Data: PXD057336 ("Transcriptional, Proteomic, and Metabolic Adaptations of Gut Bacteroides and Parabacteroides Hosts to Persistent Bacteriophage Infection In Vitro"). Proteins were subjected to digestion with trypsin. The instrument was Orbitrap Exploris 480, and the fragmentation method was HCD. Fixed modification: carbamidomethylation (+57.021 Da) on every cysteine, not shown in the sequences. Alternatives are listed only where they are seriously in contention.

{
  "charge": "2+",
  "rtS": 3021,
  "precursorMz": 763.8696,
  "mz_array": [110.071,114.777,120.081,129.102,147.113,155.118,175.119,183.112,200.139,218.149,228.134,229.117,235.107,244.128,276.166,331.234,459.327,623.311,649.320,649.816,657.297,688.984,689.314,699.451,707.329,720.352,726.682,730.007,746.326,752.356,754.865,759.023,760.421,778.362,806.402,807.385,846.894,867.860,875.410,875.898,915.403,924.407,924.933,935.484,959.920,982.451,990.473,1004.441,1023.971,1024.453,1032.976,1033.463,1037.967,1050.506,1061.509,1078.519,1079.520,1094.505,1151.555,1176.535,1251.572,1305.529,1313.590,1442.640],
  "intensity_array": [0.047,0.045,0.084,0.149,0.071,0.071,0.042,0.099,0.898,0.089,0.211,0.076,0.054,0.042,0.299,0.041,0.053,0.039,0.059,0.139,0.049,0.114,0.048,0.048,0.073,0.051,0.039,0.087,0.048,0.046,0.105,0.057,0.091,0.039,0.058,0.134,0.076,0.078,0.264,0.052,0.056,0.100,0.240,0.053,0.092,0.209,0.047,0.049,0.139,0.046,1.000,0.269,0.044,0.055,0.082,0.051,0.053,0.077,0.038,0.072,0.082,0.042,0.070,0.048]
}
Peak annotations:
120.081 immonium F
175.119 y1
229.117 b2
276.166 y2
649.816 y11 2+
707.329 y12 2+
720.352 b6
754.865 prec-H2O 2+
807.385 b7
935.484 y8
990.473 b9-NH3
1033.463 y9-NH3
1050.506 y9
1151.555 y10
1251.572 b11
ID: IDFTDKSVTEN(+0.98)TR
Reliability: 98%
Close rivals: n/a
Modified residues: deamidation on N11
Chemical formula: C64H103N17O26
Precursor error: -0.9 ppm
Cleavages seen: 9 of 12
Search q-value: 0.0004
Precursor neutral mass: 1525.725 Da
Order taken from the database: V8-N11